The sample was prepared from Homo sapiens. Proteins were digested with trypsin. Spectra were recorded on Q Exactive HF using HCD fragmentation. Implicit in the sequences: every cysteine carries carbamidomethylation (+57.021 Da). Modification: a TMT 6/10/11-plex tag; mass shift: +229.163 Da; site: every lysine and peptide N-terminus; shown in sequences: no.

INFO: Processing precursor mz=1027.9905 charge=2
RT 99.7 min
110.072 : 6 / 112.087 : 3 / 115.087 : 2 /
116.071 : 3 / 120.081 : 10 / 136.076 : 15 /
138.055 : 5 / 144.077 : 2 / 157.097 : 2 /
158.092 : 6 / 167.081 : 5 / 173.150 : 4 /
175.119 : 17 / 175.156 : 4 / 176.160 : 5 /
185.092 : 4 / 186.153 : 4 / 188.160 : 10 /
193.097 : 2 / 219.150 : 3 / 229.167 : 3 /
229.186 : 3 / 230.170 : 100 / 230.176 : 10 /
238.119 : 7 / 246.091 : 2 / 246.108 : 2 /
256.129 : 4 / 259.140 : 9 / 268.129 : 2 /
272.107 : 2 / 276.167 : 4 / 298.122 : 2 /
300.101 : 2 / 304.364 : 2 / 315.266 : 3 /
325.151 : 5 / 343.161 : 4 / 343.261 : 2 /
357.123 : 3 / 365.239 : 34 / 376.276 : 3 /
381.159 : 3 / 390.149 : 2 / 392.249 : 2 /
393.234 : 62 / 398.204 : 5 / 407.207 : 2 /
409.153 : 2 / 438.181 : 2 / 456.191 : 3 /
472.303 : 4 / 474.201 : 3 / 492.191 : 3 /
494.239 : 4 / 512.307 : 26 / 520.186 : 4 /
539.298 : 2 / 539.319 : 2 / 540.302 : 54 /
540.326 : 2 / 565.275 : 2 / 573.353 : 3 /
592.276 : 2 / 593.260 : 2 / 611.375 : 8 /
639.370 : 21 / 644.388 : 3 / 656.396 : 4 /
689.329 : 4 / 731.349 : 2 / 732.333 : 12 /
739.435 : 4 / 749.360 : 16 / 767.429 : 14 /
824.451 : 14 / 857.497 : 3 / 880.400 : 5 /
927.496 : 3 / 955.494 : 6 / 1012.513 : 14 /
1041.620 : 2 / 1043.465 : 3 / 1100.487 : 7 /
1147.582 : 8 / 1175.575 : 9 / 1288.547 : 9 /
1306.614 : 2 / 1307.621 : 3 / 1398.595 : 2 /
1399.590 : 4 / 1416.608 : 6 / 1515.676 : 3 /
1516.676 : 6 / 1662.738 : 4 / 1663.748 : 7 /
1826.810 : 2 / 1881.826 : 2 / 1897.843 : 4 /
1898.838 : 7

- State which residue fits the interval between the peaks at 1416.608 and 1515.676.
  That is a gap of 99.068, so it matches valine (V) (residue mass 99.068).

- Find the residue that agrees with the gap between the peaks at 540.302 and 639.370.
  Subtraction gives 99.068, which matches the residue mass of valine (V) (99.068).

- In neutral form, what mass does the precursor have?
  The calculation (m/z − 1.00728) × 2 returns 2053.966 Da.

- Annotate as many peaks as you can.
  y1 (175.119), y2 (276.167), y3 (407.207), y4 (494.239), y5 (565.275), y7 (749.360), y8 (880.400), y9 (1043.465), y10 (1100.487), y12 (1288.547), y13 (1416.608), y14 (1515.676), y15 (1662.738), b1 (393.234), b2 (540.302), b3 (639.370), b4 (767.429), b5 (824.451), b6 (955.494), b7 (1012.513), b8 (1175.575), b9 (1306.614), y1-NH3 (158.092), y2-NH3 (259.140), y7-H2O (731.349), y7-NH3 (732.333), y13-H2O (1398.595), y13-NH3 (1399.590), a1 (365.239), a2 (512.307), a3 (611.375), a4 (739.435), a6 (927.496), a8 (1147.582), internal-PS-CO (157.097), internal-PS-H2O (167.081), internal-PS (185.092), internal-PSA-H2O (238.119), internal-GMG (246.091), internal-SAS (246.108), internal-PSA (256.129), internal-PSAS (343.161), internal-GMGY (409.153), internal-PSASM (474.201), immonium R-NH3 (112.087), immonium F (120.081), immonium Y (136.076), whole tag (230.170), b9 M+1 (1307.621), y14 M+1 (1516.676), y15 M+1 (1663.748)

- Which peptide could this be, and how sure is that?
  YFVQGMGYMPSASMTR
ID confidence: firm

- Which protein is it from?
  Protein NDRG1 (NDRG1, Q92597), residues 307 to 322.